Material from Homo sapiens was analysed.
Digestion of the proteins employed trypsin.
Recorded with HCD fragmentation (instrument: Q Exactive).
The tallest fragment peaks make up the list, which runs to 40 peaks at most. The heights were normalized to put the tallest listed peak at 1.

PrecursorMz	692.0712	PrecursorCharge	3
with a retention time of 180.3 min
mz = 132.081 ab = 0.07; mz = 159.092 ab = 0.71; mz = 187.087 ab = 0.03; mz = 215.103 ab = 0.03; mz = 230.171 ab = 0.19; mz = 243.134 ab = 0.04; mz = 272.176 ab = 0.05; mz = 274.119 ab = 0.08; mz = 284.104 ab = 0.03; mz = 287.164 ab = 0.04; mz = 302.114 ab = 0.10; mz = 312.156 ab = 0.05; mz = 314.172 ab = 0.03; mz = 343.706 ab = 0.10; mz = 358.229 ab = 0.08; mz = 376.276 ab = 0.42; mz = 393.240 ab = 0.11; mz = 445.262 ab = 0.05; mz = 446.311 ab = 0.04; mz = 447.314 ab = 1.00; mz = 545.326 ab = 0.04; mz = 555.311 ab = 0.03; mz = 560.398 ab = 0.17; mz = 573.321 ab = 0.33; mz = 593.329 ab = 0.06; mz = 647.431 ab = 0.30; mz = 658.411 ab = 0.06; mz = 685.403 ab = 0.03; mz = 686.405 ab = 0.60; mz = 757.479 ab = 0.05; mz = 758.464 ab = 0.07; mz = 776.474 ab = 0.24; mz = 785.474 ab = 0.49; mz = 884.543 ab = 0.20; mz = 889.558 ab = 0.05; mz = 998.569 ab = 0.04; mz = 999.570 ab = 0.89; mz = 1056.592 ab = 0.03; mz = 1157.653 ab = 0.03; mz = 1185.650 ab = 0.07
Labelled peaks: 376.276 y1 +K[+229.1629] | 447.314 y2 +A | 560.398 y3 +I | 647.431 y4 +S | 776.474 y5 +E | 889.558 y6 +L | 358.229 b1 +[+229.1629]-Q | 445.262 b2 +S | 573.321 b3 +Q | 686.405 b4 +L | 785.474 b5 +V | 884.543 b6 +V | 999.570 b7 +D | 1185.650 b8 +W | 758.464 y5-18 | 555.311 b3-18 | 545.326 a3 | 658.411 a4 | 757.479 a5 | 1157.653 a8 | 215.103 int VD | 243.134 int LE | 274.119 int DW-28 | 302.114 int DW | 314.172 int VVD | 159.092 imm(W) | 230.171 cleaved tag
Best candidate: [+229.1629]-QSQLVVDWLESIAK[+229.1629]
Confidence: 0.99
Molecular formula: C89[13C]8H158N20[15N]2O27
Calculated mass: 2073.1876 Da
Intensity explained: 90%
Bond coverage: 13 of 13
Protein: Nuclear pore complex protein Nup107 (NUP107, P57740)
Observed mass: 2073.192 Da
Stretches of unproven order: none